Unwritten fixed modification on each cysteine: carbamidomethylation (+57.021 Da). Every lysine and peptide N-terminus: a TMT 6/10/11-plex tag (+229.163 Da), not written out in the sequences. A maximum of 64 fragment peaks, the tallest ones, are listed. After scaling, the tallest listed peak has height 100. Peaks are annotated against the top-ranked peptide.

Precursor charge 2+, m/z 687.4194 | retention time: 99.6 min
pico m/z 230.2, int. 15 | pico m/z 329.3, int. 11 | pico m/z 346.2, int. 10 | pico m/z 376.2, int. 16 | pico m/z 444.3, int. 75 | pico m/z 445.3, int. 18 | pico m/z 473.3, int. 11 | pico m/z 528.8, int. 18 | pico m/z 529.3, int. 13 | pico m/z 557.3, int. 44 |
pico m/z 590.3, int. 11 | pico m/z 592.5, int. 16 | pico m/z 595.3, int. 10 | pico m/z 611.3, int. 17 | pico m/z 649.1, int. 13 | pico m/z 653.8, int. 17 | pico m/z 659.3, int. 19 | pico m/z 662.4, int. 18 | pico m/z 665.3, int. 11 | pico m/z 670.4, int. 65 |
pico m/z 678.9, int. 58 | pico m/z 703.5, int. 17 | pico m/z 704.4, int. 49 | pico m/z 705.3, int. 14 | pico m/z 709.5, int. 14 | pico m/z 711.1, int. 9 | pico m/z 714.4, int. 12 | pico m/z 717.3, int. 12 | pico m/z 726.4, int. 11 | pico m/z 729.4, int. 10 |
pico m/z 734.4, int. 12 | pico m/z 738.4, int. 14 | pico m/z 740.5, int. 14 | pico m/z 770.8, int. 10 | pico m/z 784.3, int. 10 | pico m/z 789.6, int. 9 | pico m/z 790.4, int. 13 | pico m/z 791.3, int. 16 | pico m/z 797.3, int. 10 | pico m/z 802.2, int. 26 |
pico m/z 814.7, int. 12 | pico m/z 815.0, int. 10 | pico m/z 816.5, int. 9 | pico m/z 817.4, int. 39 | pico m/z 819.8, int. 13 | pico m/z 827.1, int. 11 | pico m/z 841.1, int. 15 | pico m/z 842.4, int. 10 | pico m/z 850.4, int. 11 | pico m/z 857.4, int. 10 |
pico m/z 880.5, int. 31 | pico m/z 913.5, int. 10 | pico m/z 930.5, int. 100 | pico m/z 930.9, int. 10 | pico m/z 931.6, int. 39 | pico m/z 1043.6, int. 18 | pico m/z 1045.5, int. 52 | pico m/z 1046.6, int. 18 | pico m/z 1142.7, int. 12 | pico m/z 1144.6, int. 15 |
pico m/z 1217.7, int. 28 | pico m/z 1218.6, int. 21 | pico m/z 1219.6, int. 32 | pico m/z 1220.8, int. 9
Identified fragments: [(704.4, "y6"), (817.4, "y7 +L"), (930.5, "y8 +L"), (1045.5, "y9 +D"), (329.3, "b1 +V"), (444.3, "b2 +D"), (557.3, "b3 +L"), (670.4, "b4 +L"), (880.5, "b6 +PL"), (1043.6, "b7 +Y"), (1142.7, "b8 +V"), (590.3, "y5-NH3"), (913.5, "y8-NH3"), (529.3, "a3"), (678.9, "p-H2O++"), (445.3, "b2 isotope"), (705.3, "y6 isotope"), (1046.6, "y9 isotope")]
Possible peptides:
#1 VDLLPLYVGR [0.99]
Chemical formula: C62[13C]4H109N14[15N]O16
Theoretical neutral mass: 1372.8281 Da
Precursor mass error: -2.8 ppm
Explained intensity: 49%
Backbone bonds with an ion: 7 of 9
From protein: Protein-glutamine gamma-glutamyltransferase 2 (TGM2, P51176)
Organism: Bos taurus
Residues whose order the peaks leave open: P5-L6, G9-R10

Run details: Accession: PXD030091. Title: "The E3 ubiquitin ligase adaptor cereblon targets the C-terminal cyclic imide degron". Species in the dataset: Homo sapiens and Bos taurus. Conditions of this sample: material: eye lens; extract: tryptic peptides, high-pH reversed-phase fraction; fraction: 4. enzyme=trypsin. Fragment spectra were generated by CID and measured on Orbitrap Fusion Lumos. Fragment masses are of low resolution, good to about 0.5 m/z.